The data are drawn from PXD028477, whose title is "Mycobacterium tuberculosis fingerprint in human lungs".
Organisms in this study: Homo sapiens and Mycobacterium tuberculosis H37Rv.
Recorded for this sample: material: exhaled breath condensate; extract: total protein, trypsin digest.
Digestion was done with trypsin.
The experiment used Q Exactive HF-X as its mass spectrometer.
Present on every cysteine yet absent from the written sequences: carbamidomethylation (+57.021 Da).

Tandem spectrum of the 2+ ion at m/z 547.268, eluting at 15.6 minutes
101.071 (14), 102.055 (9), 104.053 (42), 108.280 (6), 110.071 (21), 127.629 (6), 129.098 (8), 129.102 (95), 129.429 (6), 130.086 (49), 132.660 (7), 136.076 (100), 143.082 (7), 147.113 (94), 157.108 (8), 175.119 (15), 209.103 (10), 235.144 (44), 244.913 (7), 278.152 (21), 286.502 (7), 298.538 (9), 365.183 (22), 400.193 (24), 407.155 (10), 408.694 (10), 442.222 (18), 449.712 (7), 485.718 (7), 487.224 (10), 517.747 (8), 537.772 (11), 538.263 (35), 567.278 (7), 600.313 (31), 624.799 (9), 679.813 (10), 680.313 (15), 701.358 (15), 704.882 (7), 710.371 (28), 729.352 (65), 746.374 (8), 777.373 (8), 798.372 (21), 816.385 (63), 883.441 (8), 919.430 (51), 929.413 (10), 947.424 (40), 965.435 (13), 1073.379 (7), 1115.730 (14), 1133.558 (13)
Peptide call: RQDSLESMK
ID confidence: almost certain, 99%
Competing matches: none close
Mods: none
Molecular formula: C43H76N14O17S
Explained intensity: 61%
Bonds covered: 6 of 8
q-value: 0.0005
Organism: Homo sapiens
Marked peaks: 101.071 [imm Q]; 102.055 [imm E]; 104.053 [imm M]; 129.102 [y1-H2O]; 130.086 [y1-NH3]; 147.113 [y1]; 278.152 [y2]; 365.183 [y3]; 400.193 [b3]; 408.694 [b7 2+]; 487.224 [b4]; 538.263 [precursor-H2O 2+]; 600.313 [b5]; 701.358 [a6]; 729.352 [b6]; 798.372 [b7-H2O]; 816.385 [b7]; 919.430 [y8-H2O]; 929.413 [b8-H2O]; 947.424 [b8]